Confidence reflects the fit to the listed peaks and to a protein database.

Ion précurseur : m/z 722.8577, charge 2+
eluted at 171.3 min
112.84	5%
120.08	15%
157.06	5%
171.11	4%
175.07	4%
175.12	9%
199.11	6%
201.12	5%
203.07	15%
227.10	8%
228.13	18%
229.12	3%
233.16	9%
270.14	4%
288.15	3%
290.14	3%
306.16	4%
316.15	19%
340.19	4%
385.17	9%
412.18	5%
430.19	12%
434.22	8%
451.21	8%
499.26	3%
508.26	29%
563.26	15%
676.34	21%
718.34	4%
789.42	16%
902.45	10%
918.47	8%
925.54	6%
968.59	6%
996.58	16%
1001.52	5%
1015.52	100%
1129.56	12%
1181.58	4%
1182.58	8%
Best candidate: SDLNPELLEQMR - 99%
Chemical formula: C60H101N17O22S | Monoisotopic mass: 1443.7028 Da | Error: -1.3 ppm | Intensity explained: 73% | Bonds covered: 10 of 11 | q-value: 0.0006
Explained peaks:
175.12,y1 +R
306.16,y2 +M
434.22,y3 +Q
563.26,y4 +E
676.34,y5 +L
789.42,y6 +L
918.47,y7 +E
1015.52,y8 +P
508.26,y8++
1129.56,y9 +N
203.07,b2 +SD
316.15,b3 +L
430.19,b4 +N
499.26,y8-H2O++
412.18,b4-H2O
175.07,a2
288.15,a3
199.11,int(PE-CO)
201.12,int(DL-CO)
227.10,int(PE)
228.13,int(LN)
229.12,int(DL)
340.19,int(PEL)

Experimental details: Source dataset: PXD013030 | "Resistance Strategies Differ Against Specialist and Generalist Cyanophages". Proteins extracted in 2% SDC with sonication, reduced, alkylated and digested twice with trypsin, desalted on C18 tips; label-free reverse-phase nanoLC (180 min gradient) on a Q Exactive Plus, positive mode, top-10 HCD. The sample: organism: Synechococcus; treatment: cyanophage infection. Protein cleavage by trypsin. The technique used to fragment the peptides was HCD.